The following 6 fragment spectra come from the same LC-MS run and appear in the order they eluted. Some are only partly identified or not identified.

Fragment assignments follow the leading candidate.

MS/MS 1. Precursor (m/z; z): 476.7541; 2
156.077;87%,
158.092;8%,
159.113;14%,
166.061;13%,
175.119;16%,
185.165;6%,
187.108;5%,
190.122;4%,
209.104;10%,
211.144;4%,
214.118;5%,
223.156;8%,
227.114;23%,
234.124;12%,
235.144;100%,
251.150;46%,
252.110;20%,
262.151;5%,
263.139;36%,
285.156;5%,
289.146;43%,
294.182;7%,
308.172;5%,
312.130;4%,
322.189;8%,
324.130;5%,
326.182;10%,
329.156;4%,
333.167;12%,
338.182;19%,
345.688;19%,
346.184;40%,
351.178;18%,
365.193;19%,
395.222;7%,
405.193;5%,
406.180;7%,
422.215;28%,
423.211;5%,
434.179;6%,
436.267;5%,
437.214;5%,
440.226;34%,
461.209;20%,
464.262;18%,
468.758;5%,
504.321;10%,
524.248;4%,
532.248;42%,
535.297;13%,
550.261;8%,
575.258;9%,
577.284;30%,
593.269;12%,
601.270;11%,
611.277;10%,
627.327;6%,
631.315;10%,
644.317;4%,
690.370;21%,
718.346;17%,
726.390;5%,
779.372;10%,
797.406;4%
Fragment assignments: y1 (175.119), y5 (690.370), y5++ (345.688), y6++ (395.222), b2 (263.139), y1-NH3 (158.092), a2 (235.144)
Call: YVVERMR
Posterior probability: 25%
Could also be: none in contention
Apparently also in the isolation window: IHADSSVSVADNGR/3 at m/z 476.57, with b2 (251.150), b3 (322.189), y3 (346.184), b4 (437.214), y4 (461.209), b5 (524.248), y5 (532.248), b6 (611.277), y6 (631.315), y7 (718.346)

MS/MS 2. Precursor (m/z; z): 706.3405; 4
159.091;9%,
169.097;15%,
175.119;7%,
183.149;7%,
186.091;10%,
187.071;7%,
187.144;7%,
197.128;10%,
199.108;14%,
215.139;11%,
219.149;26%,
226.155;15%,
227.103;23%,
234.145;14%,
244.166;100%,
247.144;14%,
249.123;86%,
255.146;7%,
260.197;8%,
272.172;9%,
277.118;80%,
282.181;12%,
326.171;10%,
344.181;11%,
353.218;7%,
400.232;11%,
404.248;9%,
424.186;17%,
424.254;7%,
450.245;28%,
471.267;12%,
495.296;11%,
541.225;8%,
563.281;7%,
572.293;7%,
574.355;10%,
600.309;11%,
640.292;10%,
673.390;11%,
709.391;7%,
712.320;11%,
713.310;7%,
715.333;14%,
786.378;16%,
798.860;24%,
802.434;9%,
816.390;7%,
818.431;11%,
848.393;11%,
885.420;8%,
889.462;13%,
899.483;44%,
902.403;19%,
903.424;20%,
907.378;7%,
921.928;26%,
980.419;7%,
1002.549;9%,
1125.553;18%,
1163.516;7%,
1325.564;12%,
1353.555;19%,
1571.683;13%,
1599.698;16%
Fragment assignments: no assignments
Call: none found

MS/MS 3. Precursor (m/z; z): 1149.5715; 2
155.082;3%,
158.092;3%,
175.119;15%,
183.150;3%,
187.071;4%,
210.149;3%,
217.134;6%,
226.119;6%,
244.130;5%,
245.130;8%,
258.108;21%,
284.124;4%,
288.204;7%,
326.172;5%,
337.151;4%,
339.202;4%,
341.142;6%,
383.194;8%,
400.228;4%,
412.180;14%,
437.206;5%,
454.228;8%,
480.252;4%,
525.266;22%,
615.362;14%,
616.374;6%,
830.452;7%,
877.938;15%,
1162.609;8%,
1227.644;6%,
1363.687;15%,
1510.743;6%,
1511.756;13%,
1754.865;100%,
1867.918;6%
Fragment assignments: y1 (175.119), y2 (288.204), y5 (615.362), y7 (830.452), y10 (1162.609), y12 (1363.687), y13 (1510.743), y15 (1754.865), y15++ (877.938), y16 (1867.918), b2 (187.071), b3 (258.108), y1-NH3 (158.092), b5-H2O (412.180), b6-H2O (525.266), int(PF-CO) (217.134), int(AAT-H2O) (226.119), int(AAT) (244.130), int(PF) (245.130), y13 iso1 (1511.756)
Call: GEAATLPFFSNGQFTNPMVLR at M+1
Posterior probability: 90%
Could also be: none in contention
Modifications: none
Formula: C104H157N27O30S
Backbone bonds with an ion: 11 of 20

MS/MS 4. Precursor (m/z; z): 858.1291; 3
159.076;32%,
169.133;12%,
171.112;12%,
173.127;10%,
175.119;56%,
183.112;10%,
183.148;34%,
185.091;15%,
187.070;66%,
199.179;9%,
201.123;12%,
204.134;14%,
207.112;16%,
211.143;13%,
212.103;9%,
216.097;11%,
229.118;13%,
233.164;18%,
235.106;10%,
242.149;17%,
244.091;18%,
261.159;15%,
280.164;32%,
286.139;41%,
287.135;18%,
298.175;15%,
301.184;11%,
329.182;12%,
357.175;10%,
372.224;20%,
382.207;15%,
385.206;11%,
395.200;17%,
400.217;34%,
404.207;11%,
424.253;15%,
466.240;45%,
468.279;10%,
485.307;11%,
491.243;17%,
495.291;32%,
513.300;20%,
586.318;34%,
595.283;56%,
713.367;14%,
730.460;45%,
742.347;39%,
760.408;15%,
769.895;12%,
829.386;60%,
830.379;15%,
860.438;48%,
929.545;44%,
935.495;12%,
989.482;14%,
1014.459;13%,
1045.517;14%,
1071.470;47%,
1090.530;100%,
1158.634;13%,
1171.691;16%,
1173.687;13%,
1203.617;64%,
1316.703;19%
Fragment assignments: no assignments
Call: none found

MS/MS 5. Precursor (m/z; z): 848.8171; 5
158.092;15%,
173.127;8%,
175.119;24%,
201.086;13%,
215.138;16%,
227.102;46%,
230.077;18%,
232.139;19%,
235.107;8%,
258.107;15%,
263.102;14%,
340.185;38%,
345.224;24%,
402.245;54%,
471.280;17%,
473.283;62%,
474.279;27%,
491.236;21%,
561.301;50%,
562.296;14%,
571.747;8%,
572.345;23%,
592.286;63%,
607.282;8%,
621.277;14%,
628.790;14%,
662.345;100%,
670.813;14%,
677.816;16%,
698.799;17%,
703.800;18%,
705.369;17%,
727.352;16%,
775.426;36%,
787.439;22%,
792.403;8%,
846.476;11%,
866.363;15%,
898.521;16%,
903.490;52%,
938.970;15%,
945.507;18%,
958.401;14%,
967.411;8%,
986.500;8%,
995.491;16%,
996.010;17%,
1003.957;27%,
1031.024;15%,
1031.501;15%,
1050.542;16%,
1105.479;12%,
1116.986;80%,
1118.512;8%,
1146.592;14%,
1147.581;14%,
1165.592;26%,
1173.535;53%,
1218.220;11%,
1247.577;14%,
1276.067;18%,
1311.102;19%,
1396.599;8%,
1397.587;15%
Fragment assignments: no assignments
Call: no confident match
Several fragments fit a peptide of similar m/z: NASHQDTGFFTEALSERDPELFGAITSELGR/4 at m/z 849.66, with y1 (175.119), y2 (232.139), y3 (345.224), y5 (561.301), y6 (662.345), y7 (775.426), y9 (903.490), b9 (958.401)

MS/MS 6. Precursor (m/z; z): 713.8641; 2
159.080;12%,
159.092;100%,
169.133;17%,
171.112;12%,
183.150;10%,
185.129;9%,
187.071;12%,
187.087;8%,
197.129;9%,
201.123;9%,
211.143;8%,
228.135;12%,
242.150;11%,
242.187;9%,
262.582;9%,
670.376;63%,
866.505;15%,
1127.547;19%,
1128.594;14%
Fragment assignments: no assignments
Call: not identified

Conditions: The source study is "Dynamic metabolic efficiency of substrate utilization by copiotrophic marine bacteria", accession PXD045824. Species listed for the study: Alteromonas macleodii and Ruegeria pomeroyi DSS-3. Conditions of this sample: strain: DSS-3; material: cells; medium: acetate. The proteins underwent trypsin digestion. MS instrument: Orbitrap Fusion.